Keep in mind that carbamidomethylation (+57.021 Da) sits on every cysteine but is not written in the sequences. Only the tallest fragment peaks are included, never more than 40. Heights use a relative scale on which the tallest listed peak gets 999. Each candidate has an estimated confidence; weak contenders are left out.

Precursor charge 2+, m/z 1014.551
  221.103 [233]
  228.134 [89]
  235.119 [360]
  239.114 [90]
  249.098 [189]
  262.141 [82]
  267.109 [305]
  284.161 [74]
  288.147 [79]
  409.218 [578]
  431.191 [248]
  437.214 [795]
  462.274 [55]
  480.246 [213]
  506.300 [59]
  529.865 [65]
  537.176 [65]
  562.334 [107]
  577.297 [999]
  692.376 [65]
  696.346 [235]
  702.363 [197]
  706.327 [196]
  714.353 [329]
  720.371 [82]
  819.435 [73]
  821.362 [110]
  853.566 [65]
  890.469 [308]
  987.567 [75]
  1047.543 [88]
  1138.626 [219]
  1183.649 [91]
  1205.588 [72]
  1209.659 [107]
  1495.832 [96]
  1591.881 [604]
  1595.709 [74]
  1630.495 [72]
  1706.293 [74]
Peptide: GIEHPSVVAPITIHPAFDK, 0.90
Modifications: none
Calculated monoisotopic mass: 2027.0840 Da
Bonds covered: 8 of 18
Neutral mass: 2027.087 Da
Fragment assignments: 235.119 is HP internal, 239.114 is EH-CO internal, 249.098 is EH-H2O internal, 262.141 is y_2, 267.109 is EH internal, 284.161 is PSV internal, 409.218 is a_4, 431.191 is PAFD internal, 437.214 is b_4, 480.246 is y_4, 562.334 is PITIH internal, 577.297 is y_5, 692.376 is a_7, 696.346 is y_6-H2O, 702.363 is b_7-H2O, 714.353 is y_6, 720.371 is b_7, 819.435 is b_8, 890.469 is b_9, 1138.626 is y_10, 1183.649 is b_12-H2O, 1209.659 is y_11, 1591.881 is y_15

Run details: This one is from Leishmania mexicana MHOM/GT/2001/U1103. Sample conditions: strain: MHOM/GT/2001/U1103 Cas9 T7; material: flagellar skeletons (axonemes) of promastigotes; genotype: parental (Cas9 T7); extract: detergent- and salt-insoluble flagellar skeleton fraction. Digestion protease: trypsin. Spectra were acquired by HCD fragmentation; the instrument was Q Exactive.